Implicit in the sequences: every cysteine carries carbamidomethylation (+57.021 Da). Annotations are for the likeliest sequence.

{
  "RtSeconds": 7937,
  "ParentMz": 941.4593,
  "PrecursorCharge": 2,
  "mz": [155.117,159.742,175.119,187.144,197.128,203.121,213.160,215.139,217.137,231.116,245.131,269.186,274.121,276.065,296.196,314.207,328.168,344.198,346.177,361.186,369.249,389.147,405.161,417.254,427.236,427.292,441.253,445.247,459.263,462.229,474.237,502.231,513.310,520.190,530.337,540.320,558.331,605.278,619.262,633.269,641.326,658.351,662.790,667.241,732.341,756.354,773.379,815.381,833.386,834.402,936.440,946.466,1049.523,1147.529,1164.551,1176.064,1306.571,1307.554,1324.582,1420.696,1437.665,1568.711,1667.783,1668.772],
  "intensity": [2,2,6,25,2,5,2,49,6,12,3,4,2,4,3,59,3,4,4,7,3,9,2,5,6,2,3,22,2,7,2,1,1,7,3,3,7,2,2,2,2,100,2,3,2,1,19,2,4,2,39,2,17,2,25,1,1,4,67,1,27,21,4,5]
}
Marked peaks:
175.12	y1 +R
361.19	y3 +GE
462.23	y4 +T
658.35	y6 +PV
773.38	y7 +D
936.44	y8 +Y
1049.52	y9 +I
1164.55	y10 +D
1324.58	y11 +C
662.79	y11(2+)
1437.67	y12 +I
1568.71	y13 +M
1667.78	y14 +V
215.14	b2 +TL
314.21	b3 +V
445.25	b4 +M
558.33	b5 +I
833.39	b7 +CD
946.47	b8 +I
641.33	y6-17
756.35	y7-17
1147.53	y10-17
1306.57	y11-18
1307.55	y11-17
197.13	b2-18
296.20	b3-18
427.24	b4-18
540.32	b5-18
815.38	b7-18
187.14	a2
417.25	a4
530.34	a5
203.12	int. VM-28
213.16	int. LV
217.14	int. MI-28
231.12	int. VM
245.13	int. MI
274.12	int. IC
276.07	int. CD
344.20	int. LVM
389.15	int. ICD
405.16	int. MIC
502.23	int. ICDI
520.19	int. MICD
Interpretation: TLVMICDIYDPVTGER
Confidence in the match: 99%
Mods: only the fixed ones
Molecular formula: C81H132N20O27S2
Calculated monoisotopic mass: 1880.9012 Da
Bonds covered: 12 of 15
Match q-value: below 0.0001
Precursor neutral mass: 1880.904 Da

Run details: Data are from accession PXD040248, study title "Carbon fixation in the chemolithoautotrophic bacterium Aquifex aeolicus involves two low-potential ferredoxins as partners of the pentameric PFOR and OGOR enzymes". Origin (species): Aquifex aeolicus. Recorded for this sample: strain: VF5; material: cells; medium: SME mineral medium with H2/CO2 and thiosulfate; time: late exponential phase; extract: soluble fraction. The digesting enzyme was trypsin. The mass spectrometer used was Q Exactive, with HCD as the fragmentation method.